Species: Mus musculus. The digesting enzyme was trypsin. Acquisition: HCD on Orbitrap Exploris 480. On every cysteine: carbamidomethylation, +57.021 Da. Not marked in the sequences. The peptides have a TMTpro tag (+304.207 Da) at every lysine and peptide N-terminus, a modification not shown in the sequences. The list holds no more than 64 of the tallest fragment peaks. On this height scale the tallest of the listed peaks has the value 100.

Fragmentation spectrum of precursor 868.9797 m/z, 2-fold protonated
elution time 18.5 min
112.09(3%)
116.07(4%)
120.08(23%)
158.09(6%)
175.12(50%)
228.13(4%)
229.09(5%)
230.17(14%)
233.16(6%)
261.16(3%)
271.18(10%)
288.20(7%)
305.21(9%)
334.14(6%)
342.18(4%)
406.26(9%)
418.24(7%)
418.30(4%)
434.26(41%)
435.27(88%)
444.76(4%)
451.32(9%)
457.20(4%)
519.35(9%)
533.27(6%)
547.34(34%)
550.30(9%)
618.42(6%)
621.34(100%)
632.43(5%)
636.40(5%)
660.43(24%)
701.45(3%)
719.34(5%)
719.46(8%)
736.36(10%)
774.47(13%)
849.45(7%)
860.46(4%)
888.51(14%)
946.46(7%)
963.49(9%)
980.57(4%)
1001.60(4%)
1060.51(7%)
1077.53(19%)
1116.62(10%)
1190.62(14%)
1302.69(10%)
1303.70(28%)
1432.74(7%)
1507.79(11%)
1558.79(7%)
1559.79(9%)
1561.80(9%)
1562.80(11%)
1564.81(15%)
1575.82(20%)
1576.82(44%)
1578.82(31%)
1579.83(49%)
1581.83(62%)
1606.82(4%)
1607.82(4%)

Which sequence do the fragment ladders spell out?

At charge 2+, a precursor m/z of 868.9797 gives a neutral mass of 1735.945 Da.

Start at 19.018 (water plus a proton) and follow the y series from the C-terminus:
y1 175.12: +156.10 = R
y2 288.20: +113.08 = L/I
y3 435.27: +147.07 = F
y4 550.30: +115.03 = D
y5 621.34: +71.04 = A
y6 736.36: +115.02 = D
y7 849.45: +113.09 = L/I
y8 963.49: +114.04 = N
y9 1077.53: +114.04 = N
y10 1190.62: +113.09 = L/I
y11 1303.70: +113.08 = L/I
Final y -> MH+: 433.25 = E with the terminal +304.21

Series: b; read from: N-terminus; start: a proton (1.007):
b1 434.26: +433.25 = E with the terminal +304.21
b2 547.34: +113.08 = L/I
b3 660.43: +113.09 = L/I
b4 774.47: +114.04 = N
b5 888.51: +114.04 = N
b6 1001.60: +113.09 = L/I
b7 1116.62: +115.02 = D
b(n) 1302.69: +186.07 = a mass that would fit W, or A + D, or E + G
Subtracting water and the last b ion from MH+: 416.25 = a gap that this step does not resolve

The matched peptide reads ELINNLDADFLR and has a calculated mass of 1735.943 Da. These steps cannot tell L from I.

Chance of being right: 0.99
Peak assignments: y5 621.34; y3 435.27; y1 175.12; b1 434.26; b2 547.34; y11 1303.70; b3 660.43; imm. F 120.08; y9 1077.53; y10 1190.62; b5 888.51; b4 774.47; b7 1116.62; y2-17 271.18; b9 1302.69; y6 736.36; a1 406.26; y4 550.30; whole tag 305.21; a2 519.35; y8 963.49; y8-17 946.46; y9-17 1060.51; y7 849.45; y3-17 418.24; y2 288.20; y1-17 158.09; y4-17 533.27; ADF internal 334.14; FL-28 internal 233.16; NN internal 229.09; y6-17 719.34; a3 632.43; prec-17^2+ 860.46; INN internal 342.18; b6 1001.60; IN internal 228.13; NNLD internal 457.20; imm. R-17 112.09; FL internal 261.16